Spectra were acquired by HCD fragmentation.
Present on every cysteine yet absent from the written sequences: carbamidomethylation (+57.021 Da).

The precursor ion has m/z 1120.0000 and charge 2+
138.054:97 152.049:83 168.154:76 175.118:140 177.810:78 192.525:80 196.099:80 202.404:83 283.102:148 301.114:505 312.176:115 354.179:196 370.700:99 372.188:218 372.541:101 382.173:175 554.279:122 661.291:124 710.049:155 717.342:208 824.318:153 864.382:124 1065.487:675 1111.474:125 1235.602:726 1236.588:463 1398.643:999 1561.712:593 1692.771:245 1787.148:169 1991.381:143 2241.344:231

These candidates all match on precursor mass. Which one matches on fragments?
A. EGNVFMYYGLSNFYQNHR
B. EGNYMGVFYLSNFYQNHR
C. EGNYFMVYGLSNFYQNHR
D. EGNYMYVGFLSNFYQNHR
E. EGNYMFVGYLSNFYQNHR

EGNVFMYYGLSNFYQNHR (A). Tally of matched b and y ions: 10 for A, 6 for B, 8 for C, 6 for D and 7 for E.

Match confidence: 99%
Marked peaks:
| m/z | ion |
|---|---|
| 175.118 | y1 |
| 312.176 | y2 |
| 554.279 | y4 |
| 717.342 | y5 |
| 1065.487 | y8 |
| 1235.602 | y10 |
| 1398.643 | y11 |
| 1561.712 | y12 |
| 1692.771 | y13 |
| 301.114 | b3 |
| 283.102 | b3-H2O |
| 382.173 | b4-H2O |
| 824.318 | b7-NH3 |
| 372.188 | int(GLSN) |